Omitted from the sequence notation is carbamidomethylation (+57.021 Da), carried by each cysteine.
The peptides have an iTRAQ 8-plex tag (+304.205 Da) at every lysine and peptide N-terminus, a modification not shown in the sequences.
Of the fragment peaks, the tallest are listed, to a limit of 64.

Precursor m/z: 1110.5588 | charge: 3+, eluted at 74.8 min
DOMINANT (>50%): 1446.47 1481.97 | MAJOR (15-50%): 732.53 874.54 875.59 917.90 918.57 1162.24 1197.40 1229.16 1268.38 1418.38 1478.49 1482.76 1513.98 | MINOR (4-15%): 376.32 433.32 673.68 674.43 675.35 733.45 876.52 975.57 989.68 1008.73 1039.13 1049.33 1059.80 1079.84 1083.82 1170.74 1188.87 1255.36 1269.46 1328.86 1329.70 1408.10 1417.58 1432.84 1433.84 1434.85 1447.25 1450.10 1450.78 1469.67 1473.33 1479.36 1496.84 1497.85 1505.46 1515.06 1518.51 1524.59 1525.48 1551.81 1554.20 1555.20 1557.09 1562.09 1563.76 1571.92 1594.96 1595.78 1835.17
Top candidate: AGPSDM[Oxidation]ELLFDVFLETVRDTVAGNAEGR
Posterior probability: 90%
Molecular formula: C137[13C]7H229N38[15N]O49S | Theoretical neutral mass: 3328.6552 Da | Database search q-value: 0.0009 | Protein match: Multifunctional protein CAD (Cad, A0A8I5ZMM2) | Residues: 420-447 | Residues the ladder does not order: P3-D5, M6-E7, L8-D11, V12-E15, T16-R18, T20-V21, A22-N24, A25-R28
Assignments: 917.90: y_17^2+; 874.54: y_9; 732.53: b_5; 376.32: b_1; 1450.10: b_24^2+; 673.68: y_13^2+; 674.43: y_7; 433.32: b_2; 1496.84: b_11; 1497.85: b_11 M+1; 733.45: b_5 M+1; 1008.73: b_7; 989.68: y_10

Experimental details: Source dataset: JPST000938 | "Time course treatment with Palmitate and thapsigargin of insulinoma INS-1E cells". organism=Rattus rattus. Sample conditions: material: INS-1E insulinoma cells; strain: INS-1E. Protease: trypsin. Instrument = LTQ Orbitrap Velos; fragmentation = CID. Fragment m/z values are accurate only to about 0.5.